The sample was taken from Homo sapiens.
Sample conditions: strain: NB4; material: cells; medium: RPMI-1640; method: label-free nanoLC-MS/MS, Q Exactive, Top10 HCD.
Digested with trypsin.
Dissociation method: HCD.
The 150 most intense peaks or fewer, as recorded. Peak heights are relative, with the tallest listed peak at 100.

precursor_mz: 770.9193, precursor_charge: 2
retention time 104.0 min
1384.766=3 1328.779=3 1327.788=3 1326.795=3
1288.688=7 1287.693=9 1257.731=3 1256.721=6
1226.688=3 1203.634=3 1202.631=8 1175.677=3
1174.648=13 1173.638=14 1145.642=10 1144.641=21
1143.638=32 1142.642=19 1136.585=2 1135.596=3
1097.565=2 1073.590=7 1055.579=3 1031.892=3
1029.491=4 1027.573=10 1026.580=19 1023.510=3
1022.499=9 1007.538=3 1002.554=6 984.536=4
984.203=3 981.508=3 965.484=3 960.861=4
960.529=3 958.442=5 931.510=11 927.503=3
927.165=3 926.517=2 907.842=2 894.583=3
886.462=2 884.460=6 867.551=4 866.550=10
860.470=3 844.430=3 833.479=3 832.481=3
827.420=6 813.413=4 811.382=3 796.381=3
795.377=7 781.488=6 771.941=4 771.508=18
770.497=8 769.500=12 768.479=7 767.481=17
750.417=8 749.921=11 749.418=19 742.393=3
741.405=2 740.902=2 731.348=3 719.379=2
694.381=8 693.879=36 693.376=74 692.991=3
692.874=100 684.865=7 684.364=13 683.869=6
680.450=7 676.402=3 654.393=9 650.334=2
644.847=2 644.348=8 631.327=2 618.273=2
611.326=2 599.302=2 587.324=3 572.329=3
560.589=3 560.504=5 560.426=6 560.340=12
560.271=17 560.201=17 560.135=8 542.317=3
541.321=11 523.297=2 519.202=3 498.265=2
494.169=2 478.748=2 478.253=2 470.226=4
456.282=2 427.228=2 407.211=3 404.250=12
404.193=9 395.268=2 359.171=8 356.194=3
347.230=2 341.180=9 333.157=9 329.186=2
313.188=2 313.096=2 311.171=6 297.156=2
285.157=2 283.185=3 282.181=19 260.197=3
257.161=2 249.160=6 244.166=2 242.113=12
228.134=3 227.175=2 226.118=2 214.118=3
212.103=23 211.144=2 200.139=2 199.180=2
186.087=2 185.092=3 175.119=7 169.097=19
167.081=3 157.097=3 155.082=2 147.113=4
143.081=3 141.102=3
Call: (carb)-IPNFC(cam)VLLHGSLK
Probability: 99%
PTMs: carbamylation on the N-terminus and carbamidomethylation on C5; Elemental formula: C70H113N19O18S; Mass error: +0.6 ppm; Matched intensity: 38%; Taxon: Homo sapiens
Annotated peaks: y1 at 147.113; y2 at 260.197; y3 at 347.230; y4 at 404.250; y6 at 654.393; y7 at 767.481; y8 at 866.550; y9 at 1026.580; y10 at 1173.638; y10^2+ at 587.324; y11 at 1287.693; y11^2+ at 644.348; y12^2+ at 692.874; b1 at 157.097; y5-H2O at 523.297; y12-H2O^2+ at 683.869; y12-NH3^2+ at 684.364; internal PNF at 359.171; internal PNFC(cam) at 519.202; internal PNFC(cam)V at 618.273; y11^2+ 13C at 644.847; y12-NH3^2+ 13C at 684.865; y12^2+ 13C at 693.376; y12^2+ 13C2 at 693.879; y12^2+ 13C3 at 694.381; y7 13C at 768.479; y8 13C at 867.551; y10 13C at 1174.648; y11 13C at 1288.688